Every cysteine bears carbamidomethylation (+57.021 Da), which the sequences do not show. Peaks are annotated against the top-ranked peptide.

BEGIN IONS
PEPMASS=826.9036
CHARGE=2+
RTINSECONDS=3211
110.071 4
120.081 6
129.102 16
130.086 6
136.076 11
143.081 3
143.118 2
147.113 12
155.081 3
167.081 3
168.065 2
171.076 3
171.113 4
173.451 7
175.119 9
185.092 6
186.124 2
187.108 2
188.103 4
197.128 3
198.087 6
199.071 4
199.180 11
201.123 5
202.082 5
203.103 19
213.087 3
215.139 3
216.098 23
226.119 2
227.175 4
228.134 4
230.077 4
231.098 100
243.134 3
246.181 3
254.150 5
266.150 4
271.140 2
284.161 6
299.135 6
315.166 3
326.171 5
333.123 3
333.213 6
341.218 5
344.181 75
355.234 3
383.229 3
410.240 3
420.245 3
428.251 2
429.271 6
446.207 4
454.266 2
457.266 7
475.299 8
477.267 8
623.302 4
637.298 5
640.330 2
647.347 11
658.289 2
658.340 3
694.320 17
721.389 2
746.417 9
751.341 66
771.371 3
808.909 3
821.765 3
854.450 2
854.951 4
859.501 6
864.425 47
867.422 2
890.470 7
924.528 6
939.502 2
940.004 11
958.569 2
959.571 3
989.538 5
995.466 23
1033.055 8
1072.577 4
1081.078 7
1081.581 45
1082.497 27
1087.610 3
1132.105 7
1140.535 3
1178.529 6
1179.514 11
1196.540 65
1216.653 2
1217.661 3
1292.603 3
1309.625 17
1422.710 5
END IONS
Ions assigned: 147.113 y1 +K, 246.181 y2 +V, 333.213 y3 +S, 420.245 y4 +S, 477.267 y5 +G, 637.298 y6 +C, 694.320 y7 +G, 751.341 y8 +G, 864.425 y9 +L, 995.466 y10 +M, 1082.497 y11 +S, 1196.540 y12 +N, 1309.625 y13 +I, 1422.710 y14 +L, 231.098 b2 +TE, 344.181 b3 +L, 457.266 b4 +I, 658.340 b6 +NS, 129.102 y1-H2O, 130.086 y1-NH3, 1178.529 y12-H2O, 1179.514 y12-NH3, 1292.603 y13-NH3, 213.087 b2-H2O, 326.171 b3-H2O, 640.330 b6-H2O, 771.371 b7-H2O, 203.103 a2, 429.271 a4, 143.118 LG-CO internal, 171.113 LG internal, 187.108 SV internal, 199.180 LI-CO internal, 202.082 NS internal, 215.139 EL-CO internal, 227.175 LI internal, 228.134 IN internal, 243.134 EL internal, 315.166 INS internal, 333.123 NSM internal, 341.218 LIN internal, 428.251 LINS internal, 446.207 INSM internal
Candidate peptides:
- TELINSMLGGCGSSVK: 0.99
Elemental formula: C67H117N19O25S2
Theoretical neutral mass: 1651.7909 Da
Precursor mass error: +1.0 ppm
Matched intensity: 66%
Cleavages seen: 14 of 15
Measured neutral mass: 1651.793 Da

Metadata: Species in the dataset: Sulfurospirillum multivorans and Sulfurospirillum cavolei NBRC 109482. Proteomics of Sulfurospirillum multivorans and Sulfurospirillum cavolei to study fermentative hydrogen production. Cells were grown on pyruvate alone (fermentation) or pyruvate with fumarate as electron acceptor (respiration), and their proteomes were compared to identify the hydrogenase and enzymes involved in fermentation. Experimental condition: material: cells; extract: crude extract, short SDS gel cleanup. The sample was digested using trypsin. The peptide ions were fragmented by HCD; the mass spectrometer was Orbitrap Fusion.